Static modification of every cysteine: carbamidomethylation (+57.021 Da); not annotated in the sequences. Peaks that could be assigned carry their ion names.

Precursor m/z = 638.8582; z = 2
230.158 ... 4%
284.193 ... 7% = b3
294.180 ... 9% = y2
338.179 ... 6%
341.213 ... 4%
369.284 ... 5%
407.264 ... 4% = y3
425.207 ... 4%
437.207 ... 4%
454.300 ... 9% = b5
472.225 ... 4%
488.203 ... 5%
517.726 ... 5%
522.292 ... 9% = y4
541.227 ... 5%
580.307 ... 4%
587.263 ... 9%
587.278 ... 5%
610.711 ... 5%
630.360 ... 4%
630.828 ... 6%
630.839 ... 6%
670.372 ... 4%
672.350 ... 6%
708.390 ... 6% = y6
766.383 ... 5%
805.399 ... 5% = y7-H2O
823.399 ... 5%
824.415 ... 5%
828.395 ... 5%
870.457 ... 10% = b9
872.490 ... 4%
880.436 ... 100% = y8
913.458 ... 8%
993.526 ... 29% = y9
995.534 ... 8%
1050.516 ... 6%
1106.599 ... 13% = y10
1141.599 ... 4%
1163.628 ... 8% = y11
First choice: LGLLGDSVDIFK
Assignment confidence: 99%
PTMs: none
Formula: C59H97N13O18
Share of listed intensity explained: 59%
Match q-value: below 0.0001
Protein match: Bile salt-activated lipase (CEL, P19835)
Order not shown by the fragments: S7-V8, F11-K12

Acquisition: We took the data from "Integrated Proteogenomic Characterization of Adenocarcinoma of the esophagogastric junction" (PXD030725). In terms of species, the sample is from Homo sapiens. Sample conditions: material: esophagogastric junction tissue. The digest was prepared with trypsin. Spectra were acquired on autoflex.